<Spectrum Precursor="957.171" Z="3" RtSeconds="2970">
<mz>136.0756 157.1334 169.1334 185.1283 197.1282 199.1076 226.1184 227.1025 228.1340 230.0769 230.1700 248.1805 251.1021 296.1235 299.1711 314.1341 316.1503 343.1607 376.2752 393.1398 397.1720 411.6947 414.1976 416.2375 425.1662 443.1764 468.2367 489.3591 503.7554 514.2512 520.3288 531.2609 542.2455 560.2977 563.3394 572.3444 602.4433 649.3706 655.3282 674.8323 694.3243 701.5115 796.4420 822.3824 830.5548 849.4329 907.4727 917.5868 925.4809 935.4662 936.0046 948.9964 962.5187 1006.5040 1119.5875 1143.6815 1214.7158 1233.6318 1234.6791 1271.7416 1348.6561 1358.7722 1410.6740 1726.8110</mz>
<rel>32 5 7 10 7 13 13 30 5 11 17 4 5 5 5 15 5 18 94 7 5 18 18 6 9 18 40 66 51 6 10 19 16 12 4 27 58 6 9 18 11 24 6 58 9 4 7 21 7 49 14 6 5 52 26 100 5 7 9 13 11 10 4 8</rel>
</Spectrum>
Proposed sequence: [+229.1629]-ADDYQIALNDYSGAPESEVLLK[+229.1629]
Estimated confidence: 99%
Also possible: n/a
Formula: C122[13C]8H203N27[15N]2O43 | Calculated mass: 2868.4799 Da | Share of listed intensity explained: 79% | Cleavages seen: 19 of 21 | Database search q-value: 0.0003 | Neutral mass: 2868.491 Da
Explained peaks: 136.0756 (immonium Y); 157.1334 (IA-CO internal); 185.1283 (IA internal); 199.1076 (PE-CO internal); 226.1184 (GAP internal); 227.1025 (PE internal); 228.1340 (LN internal); 230.0769 (ND internal); 230.1700 (tag ion); 251.1021 (YS internal); 296.1235 (PES-H2O internal); 299.1711 (ALN internal); 314.1341 (PES internal); 316.1503 (SEV internal); 343.1607 (LND internal); 376.2752 (y1); 393.1398 (NDY internal); 414.1976 (ALND internal); 416.2375 (b2); 443.1764 (PESE internal); 489.3591 (y2); 531.2609 (b3); 542.2455 (PESEV internal); 563.3394 (y8-H2O²⁺); 572.3444 (y8²⁺); 602.4433 (y3); 655.3282 (PESEVL internal); 694.3243 (b4); 701.5115 (y4); 822.3824 (b5); 830.5548 (y5); 907.4727 (a6); 917.5868 (y6); 935.4662 (b6); 1006.5040 (b7); 1119.5875 (b8); 1143.6815 (y8); 1214.7158 (y9); 1233.6318 (b9); 1271.7416 (y10); 1348.6561 (b10); 1358.7722 (y11); 1726.8110 (b14)

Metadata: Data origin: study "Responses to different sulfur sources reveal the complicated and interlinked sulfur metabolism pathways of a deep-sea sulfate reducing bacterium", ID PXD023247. Species sampled: Oceanidesulfovibrio marinus. Conditions of this sample: run type: fraction series; strain: CS1; material: cells. Peptides were generated by digestion with trypsin. Instrument = Q Exactive Plus; fragmentation = HCD.